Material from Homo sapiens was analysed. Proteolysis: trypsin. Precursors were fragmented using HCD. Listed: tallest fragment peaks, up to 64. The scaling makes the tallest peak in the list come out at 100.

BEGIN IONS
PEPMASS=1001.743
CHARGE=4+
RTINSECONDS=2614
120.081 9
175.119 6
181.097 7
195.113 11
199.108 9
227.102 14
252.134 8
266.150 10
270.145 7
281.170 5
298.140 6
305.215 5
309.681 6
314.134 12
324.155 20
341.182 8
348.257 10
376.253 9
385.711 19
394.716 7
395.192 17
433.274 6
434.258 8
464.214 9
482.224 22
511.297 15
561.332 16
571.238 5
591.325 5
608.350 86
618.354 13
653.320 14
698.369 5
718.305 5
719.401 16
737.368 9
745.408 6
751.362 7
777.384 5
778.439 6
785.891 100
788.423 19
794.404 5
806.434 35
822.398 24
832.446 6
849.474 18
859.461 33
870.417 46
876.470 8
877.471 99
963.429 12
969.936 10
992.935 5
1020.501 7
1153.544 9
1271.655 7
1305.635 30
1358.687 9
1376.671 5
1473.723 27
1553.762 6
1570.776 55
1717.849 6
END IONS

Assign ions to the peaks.
175.119 (y1+ +R), 511.297 (y5+), 608.350 (y6+ +P), 745.408 (y7+ +H), 832.446 (y8+ +S), 1020.501 (y10+ +GM), 1305.635 (y13+ +PTS), 653.320 (y13++), 1376.671 (y14+ +A), 1473.723 (y15+ +P), 737.368 (y15++), 1570.776 (y16+ +P), 785.891 (y16++), 1717.849 (y17+ +F), 1153.544 (y23++), 376.253 (b1+ +[+304.2071]-A), 433.274 (b2+ +G), 561.332 (b3+ +Q), 618.354 (b4+ +G), 719.401 (b5+ +T), 806.434 (b6+ +S), 877.471 (b7+ +A), 1271.655 (b11+), 1358.687 (b12+ +S), 591.325 (y6-NH3+), 1553.762 (y16-NH3+), 777.384 (y16-NH3++), 788.423 (b6-H2O+), 859.461 (b7-H2O+), 348.257 (a1+), 778.439 (a6+), 849.474 (a7+), 181.097 (PT-H2O internal), 195.113 (PP internal), 199.108 (PT internal), 227.102 (PE internal), 252.134 (PTA-H2O internal), 266.150 (APP internal), 270.145 (PTA internal), 298.140 (PEA internal), 314.134 (PES internal), 324.155 (PPE internal), 341.182 (PTAA internal), 395.192 (APPE internal), 482.224 (PPEAS internal), 120.081 (imm F), 305.215 (intact tag)

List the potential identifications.
[+304.2071]-AGQGTSAPPEASPTAAPESSTSFPPAPTSGMSHPPPAAR
How sure: almost certain, 99%

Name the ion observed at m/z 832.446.
m/z 832.446 is assigned as y8+, that is, the last 8 residues (SHPPPAAR), charge 1+.

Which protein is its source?
UV excision repair protein RAD23 homolog A (RAD23A, P54725), residues 81 to 119.

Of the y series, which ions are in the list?
y1, y5, y6, y7, y8, y10, y13, y14, y15, y16, y17 and y23.

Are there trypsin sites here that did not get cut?
None.